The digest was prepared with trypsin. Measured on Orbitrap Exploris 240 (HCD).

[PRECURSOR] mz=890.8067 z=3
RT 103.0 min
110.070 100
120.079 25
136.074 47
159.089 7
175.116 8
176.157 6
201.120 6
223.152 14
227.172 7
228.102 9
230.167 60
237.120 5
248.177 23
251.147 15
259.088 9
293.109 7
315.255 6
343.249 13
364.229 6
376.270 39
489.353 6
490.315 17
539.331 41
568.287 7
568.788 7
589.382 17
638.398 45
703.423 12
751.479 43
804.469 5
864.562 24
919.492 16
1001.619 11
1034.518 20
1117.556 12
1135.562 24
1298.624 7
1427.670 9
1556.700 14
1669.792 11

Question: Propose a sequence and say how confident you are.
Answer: [TMT6plex]-IFVNTDDTYEELHLIVYK[TMT6plex]
Conf.: confident

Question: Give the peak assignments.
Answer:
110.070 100 immonium H
120.079 25 immonium F
136.074 47 immonium Y
159.089 7 ?
175.116 8 ?
176.157 6 ?
201.120 6 ?
223.152 14 int. LH-CO
227.172 7 int. LI
228.102 9 ?
230.167 60 intact tag
237.120 5 ?
248.177 23 ?
251.147 15 int. LH
259.088 9 int. EE
293.109 7 int. YE
315.255 6 a1
343.249 13 b1
364.229 6 int. LHL
376.270 39 y1
489.353 6 ?
490.315 17 b2
539.331 41 y2
568.287 7 ?
568.788 7 ?
589.382 17 b3
638.398 45 y3
703.423 12 b4
751.479 43 y4
804.469 5 b5
864.562 24 y5
919.492 16 b6
1001.619 11 y6
1034.518 20 b7
1117.556 12 b8-H2O
1135.562 24 b8
1298.624 7 b9
1427.670 9 b10
1556.700 14 b11
1669.792 11 b12

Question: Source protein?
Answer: Vacuolar fusion protein CCZ1 homolog (Ccz1, Q8C1Y8), residues 299 to 316.

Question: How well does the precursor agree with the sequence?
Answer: m/z calculated: 890.8192. Resulting error: -14.0 ppm.

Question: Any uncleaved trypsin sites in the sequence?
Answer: No missed sites.